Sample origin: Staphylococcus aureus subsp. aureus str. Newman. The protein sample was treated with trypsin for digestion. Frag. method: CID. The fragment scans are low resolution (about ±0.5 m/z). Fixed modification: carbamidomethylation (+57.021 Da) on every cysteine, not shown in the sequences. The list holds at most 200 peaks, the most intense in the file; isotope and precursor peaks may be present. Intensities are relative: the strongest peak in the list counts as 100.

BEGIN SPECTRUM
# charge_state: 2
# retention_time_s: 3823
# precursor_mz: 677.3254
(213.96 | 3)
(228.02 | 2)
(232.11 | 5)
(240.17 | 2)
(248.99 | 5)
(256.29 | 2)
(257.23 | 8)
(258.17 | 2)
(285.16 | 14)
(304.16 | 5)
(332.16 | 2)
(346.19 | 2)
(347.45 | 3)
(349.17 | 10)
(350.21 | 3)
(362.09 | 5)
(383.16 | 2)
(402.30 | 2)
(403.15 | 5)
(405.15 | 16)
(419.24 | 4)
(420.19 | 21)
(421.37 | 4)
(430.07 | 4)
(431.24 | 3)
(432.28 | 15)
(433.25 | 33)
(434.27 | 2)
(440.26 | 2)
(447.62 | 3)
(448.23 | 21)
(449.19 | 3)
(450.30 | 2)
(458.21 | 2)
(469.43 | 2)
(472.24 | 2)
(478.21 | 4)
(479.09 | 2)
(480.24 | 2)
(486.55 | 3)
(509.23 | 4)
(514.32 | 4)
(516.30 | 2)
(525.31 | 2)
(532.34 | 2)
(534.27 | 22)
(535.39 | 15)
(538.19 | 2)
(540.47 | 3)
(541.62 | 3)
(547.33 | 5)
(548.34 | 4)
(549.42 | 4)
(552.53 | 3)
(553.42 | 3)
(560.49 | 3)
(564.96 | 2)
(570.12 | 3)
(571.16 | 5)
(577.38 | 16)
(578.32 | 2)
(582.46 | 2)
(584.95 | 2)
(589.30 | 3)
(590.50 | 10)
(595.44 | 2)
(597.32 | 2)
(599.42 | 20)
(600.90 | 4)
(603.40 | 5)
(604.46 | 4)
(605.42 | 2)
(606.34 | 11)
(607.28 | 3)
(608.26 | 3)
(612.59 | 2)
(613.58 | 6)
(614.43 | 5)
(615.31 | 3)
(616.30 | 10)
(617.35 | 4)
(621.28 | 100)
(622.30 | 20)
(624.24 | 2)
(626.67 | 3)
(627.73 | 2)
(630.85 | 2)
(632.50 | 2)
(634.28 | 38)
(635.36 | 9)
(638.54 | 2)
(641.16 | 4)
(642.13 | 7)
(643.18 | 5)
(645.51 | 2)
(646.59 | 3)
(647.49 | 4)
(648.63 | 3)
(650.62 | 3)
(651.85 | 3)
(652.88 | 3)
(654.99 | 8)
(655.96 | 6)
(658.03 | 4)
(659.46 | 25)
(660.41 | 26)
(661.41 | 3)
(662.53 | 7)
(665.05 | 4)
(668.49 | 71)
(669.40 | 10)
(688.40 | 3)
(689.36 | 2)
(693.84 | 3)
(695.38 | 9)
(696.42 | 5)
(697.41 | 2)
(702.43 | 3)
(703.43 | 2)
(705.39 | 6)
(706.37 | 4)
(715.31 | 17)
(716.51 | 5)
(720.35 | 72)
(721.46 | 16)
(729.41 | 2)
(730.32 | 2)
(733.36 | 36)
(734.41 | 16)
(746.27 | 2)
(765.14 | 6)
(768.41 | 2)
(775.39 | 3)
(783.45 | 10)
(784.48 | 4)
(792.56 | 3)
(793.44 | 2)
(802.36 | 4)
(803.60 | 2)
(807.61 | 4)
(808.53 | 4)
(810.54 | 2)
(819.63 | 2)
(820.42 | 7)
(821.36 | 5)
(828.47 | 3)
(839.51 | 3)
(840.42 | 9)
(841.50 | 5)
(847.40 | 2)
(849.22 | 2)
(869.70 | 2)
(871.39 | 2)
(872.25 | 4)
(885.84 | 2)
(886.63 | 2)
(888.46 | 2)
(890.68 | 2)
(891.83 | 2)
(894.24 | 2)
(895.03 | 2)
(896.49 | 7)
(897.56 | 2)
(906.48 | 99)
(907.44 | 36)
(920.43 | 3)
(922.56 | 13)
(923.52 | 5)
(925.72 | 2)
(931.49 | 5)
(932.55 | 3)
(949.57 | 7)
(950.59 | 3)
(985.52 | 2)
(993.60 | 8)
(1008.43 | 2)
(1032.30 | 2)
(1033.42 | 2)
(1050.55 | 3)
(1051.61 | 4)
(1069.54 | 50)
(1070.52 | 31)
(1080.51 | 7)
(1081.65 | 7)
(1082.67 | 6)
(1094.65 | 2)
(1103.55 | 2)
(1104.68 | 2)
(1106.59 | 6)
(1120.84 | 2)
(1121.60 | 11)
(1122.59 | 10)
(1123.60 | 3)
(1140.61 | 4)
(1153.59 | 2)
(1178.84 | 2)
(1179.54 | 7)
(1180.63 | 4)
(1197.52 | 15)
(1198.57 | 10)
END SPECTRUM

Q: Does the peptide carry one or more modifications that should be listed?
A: None.

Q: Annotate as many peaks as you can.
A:
* 257.23 = a4
* 285.16 = b4
* 304.16 = y2
* 405.15 = y3
* 420.19 = a5
* 448.23 = b5
* 449.19 = b5 M+1
* 534.27 = y4
* 599.42 = y10 2+
* 606.34 = a6
* 616.30 = b6-H2O
* 617.35 = b6-H2O M+1
* 621.28 = y5
* 622.30 = y5 M+1
* 634.28 = b6
* 635.36 = b6 M+1
* 668.49 = precursor-H2O 2+
* 715.31 = b7-H2O
* 720.35 = y6
* 721.46 = y6 M+1
* 733.36 = b7
* 734.41 = b7 M+1
* 802.36 = b8-H2O
* 820.42 = b8
* 821.36 = b8 M+1
* 888.46 = y7-H2O
* 906.48 = y7
* 907.44 = y7 M+1
* 1050.55 = b10
* 1069.54 = y8
* 1070.52 = y8 M+1
* 1140.61 = y9
* 1197.52 = y10
* 1198.57 = y10 M+1

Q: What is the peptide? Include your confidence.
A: GVGAYWVSETER
Match probability: 99%
Next best: none found

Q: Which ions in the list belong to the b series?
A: b4, b5, b6, b7, b8 and b10.